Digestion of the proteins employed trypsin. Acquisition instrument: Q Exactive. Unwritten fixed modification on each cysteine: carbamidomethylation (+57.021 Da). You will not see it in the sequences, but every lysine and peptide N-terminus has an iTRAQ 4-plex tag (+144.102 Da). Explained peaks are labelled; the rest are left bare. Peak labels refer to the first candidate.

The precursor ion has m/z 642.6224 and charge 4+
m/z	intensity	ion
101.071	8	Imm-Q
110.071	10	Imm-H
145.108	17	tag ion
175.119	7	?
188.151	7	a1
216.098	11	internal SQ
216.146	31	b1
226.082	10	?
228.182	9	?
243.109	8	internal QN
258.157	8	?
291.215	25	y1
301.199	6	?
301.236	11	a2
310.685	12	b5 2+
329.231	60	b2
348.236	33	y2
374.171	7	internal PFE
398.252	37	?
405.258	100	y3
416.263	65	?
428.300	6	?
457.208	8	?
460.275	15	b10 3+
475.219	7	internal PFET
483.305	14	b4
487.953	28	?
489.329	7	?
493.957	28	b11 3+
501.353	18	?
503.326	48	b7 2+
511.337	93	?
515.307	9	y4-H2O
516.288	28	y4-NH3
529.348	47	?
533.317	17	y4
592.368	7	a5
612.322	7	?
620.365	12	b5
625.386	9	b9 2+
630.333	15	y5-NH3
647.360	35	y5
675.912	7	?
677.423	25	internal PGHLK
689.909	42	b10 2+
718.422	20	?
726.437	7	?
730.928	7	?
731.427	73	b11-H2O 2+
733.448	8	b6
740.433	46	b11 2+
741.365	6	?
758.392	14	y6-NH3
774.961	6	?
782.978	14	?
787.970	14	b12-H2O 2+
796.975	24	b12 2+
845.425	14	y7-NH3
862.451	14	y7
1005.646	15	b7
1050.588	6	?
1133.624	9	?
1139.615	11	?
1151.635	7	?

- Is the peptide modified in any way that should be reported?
  None to report.

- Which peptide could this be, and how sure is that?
  ALPGHLKPFETLLSQNQGGK
Estimated probability: 99%
Alternatives: none in contention

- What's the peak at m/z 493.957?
  The peak at m/z 493.957 is the ion b11 3+, which here means the first 11 residues (ALPGHLKPFET), charge 3+.

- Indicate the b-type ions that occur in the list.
  b1, b2, b4, b5, b6, b7, b9, b10, b11 and b12.

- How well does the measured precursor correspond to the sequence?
  Error in ppm: +0.3 (calculated m/z 642.6222).

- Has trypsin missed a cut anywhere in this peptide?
  None.